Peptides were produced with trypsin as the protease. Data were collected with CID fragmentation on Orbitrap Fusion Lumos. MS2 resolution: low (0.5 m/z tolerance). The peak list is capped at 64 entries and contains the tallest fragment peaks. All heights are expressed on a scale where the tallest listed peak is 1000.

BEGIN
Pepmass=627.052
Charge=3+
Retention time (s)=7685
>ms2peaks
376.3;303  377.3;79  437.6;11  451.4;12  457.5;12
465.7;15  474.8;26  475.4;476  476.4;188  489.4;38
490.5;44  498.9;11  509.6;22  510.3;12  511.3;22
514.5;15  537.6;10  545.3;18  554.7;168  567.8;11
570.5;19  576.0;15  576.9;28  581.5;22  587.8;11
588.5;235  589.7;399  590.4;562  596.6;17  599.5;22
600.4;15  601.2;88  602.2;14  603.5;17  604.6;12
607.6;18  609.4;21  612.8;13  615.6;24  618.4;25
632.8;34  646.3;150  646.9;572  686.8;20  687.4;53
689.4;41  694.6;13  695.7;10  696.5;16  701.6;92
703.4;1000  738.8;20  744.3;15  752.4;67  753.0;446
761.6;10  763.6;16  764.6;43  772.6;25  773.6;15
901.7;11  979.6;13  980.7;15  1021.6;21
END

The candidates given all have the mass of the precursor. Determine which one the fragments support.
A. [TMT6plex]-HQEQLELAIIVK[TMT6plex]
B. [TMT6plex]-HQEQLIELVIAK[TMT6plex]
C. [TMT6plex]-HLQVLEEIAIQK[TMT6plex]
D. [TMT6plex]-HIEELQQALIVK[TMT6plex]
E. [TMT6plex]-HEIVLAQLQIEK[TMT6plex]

Option D: [TMT6plex]-HIEELQQALIVK[TMT6plex]. Matched b and y ion counts: 10 for A, 7 for B, 5 for C, 15 for D and 7 for E.

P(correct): 0.99
Ion assignments: b10++ (703.4); y2 (475.4); b8++ (589.7); y1 (376.3); y3 (588.5); y2 isotope (476.4); b7++ (554.7); b9++ (646.3); y4 (701.6); y1 isotope (377.3); b6++ (490.5); y5 (772.6); b3 (609.4); y5 isotope (773.6)